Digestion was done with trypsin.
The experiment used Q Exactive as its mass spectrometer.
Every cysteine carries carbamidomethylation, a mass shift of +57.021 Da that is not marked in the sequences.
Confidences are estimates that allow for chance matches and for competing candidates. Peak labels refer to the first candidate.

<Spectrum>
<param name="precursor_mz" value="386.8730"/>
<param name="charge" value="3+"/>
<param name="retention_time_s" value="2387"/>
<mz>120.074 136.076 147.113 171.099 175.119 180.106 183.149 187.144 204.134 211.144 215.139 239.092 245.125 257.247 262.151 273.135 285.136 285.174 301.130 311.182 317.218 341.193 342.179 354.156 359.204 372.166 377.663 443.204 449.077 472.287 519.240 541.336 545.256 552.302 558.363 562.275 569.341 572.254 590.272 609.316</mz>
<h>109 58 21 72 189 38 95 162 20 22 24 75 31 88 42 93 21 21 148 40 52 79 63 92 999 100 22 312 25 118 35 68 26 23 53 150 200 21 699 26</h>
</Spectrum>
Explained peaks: 136.076 is imm Y; 171.099 is y3-H2O++; 175.119 is y1+; 180.106 is y3++; 183.149 is int PL-CO; 211.144 is int PL; 245.125 is y2-NH3+; 262.151 is y2+; 273.135 is a2+; 285.174 is y5++; 301.130 is b2+; 341.193 is y3-H2O+; 342.179 is y3-NH3+; 354.156 is b3-H2O+; 359.204 is y3+; 372.166 is b3+; 443.204 is b4+; 472.287 is y4+; 562.275 is a5+; 569.341 is y5+; 590.272 is b5+
Proposed sequence: HYAAFPLPSR
Confidence: confident
Formula: C55H79N15O13
Precursor error: -0.9 ppm
Backbone bonds with an ion: 8 of 9
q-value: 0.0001
Stretches of unproven order: H1-Y2